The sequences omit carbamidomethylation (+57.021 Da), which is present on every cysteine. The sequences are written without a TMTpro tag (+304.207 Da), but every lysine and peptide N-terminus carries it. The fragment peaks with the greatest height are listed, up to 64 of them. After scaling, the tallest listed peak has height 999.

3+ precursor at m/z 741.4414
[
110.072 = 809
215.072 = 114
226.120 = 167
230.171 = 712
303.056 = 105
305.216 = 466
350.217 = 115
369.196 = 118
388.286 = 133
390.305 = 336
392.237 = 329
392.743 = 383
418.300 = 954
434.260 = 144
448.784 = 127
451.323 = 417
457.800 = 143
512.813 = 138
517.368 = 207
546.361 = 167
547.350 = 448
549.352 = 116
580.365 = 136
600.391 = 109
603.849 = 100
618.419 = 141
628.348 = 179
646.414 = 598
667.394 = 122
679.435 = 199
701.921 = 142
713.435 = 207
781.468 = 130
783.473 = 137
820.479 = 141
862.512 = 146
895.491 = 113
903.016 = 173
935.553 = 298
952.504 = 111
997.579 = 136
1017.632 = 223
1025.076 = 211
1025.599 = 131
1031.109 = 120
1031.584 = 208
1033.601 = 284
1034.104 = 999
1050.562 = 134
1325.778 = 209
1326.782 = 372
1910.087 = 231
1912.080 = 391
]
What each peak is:
- y1 +K, 451.323
- y2 +E, 580.365
- y3 +V, 679.435
- y6 +PQL, 1017.632
- y9 2+ +TQR, 701.921
- y13 2+, 903.016
- b1 +L, 418.300
- b2 +V, 517.368
- b5 +SSE, 820.479
- b7-H2O, 1031.584
- a1, 390.305
- intact tag, 305.216
Hits:
1. LVSSETQRPQLVEK [near certain]
Mods: only the fixed ones
Formula: C85[13C]14H170N22[15N]4O30
Calculated monoisotopic mass: 2221.2927 Da
Explained intensity: 27%
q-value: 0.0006

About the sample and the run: Taxon: Mus musculus. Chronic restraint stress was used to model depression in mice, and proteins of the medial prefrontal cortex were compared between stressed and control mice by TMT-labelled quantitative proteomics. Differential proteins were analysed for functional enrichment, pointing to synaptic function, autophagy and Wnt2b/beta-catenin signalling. Sample conditions: material: medial prefrontal cortex. Digested with trypsin. Acquisition instrument: Orbitrap Fusion Lumos.